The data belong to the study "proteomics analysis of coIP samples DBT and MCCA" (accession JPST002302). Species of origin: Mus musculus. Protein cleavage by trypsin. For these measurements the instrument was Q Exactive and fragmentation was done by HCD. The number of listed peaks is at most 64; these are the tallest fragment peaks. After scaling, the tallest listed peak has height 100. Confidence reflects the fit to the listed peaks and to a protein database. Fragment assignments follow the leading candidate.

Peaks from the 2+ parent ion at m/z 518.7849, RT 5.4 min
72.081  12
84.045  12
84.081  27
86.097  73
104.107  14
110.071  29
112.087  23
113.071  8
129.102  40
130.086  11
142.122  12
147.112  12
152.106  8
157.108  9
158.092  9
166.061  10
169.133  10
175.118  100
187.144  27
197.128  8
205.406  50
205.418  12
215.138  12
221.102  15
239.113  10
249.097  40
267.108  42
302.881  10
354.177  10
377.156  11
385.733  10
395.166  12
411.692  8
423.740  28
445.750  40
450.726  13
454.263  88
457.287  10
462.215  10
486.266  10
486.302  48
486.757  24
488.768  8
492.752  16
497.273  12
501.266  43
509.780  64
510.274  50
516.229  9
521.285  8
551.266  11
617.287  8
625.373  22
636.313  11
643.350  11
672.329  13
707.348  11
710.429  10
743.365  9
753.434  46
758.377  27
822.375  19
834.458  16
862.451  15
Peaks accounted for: 175.12 (y(1)); 486.30 (y(4)); 385.73 (y(6)++); 454.26 (y(7)++); 267.11 (b(2)); 395.17 (b(3)); 551.27 (b(4)); 862.45 (b(7)); 157.11 (y(1)-H2O); 158.09 (y(1)-NH3); 625.37 (y(5)-NH3); 753.43 (y(6)-NH3); 445.75 (y(7)-NH3++); 249.10 (b(2)-H2O); 377.16 (b(3)-H2O); 239.11 (a(2)); 834.46 (a(7)); 509.78 (p-H2O++); 510.27 (p-NH3++); 187.14 (internal-TL-CO); 197.13 (internal-TL-H2O); 215.14 (internal-TL); 84.05 (imm E-H2O); 86.10 (imm L/I); 110.07 (imm H); 112.09 (imm R-NH3)
Peptide candidates:
* EHQRPTLR 95%
Calculated monoisotopic mass: 1035.5574 Da
Bonds covered: 5 of 7
Neutral mass: 1035.555 Da